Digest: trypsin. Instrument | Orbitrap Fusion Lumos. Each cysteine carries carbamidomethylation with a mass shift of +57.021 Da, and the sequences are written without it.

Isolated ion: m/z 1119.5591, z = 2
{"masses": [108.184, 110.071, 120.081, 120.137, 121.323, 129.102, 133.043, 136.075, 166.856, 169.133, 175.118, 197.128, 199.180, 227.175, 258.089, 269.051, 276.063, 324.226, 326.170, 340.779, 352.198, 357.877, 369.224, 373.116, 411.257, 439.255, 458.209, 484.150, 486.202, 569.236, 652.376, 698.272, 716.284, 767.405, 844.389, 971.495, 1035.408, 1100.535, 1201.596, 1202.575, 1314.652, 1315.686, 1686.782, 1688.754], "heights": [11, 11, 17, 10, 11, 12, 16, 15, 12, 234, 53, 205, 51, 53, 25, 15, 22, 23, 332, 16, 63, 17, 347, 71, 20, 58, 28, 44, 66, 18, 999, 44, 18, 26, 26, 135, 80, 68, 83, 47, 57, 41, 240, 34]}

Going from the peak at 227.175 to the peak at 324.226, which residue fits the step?
The interval measures 97.051 and matches proline (P), residue mass 97.053.

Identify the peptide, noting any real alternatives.
LLPVEPCDLTEGFDPSVPPR (99%)

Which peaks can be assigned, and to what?
  120.081 Imm-F
  133.043 Imm-C(cam)
  169.133 internal PV-CO
  175.118 y1
  197.128 internal PV
  199.180 a2
  227.175 b2
  258.089 internal PC
  276.063 internal CD
  324.226 b3
  326.170 internal PVE
  352.198 y3-NH3
  369.224 y3
  373.116 internal PCD
  439.255 internal LPVE
  486.202 internal VEPC
  652.376 y6
  767.405 y7
  971.495 y9
  1100.535 y10
  1201.596 y11
  1314.652 y12
  1686.782 y15

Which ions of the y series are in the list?
y1, y3, y6, y7, y9, y10, y11, y12 and y15.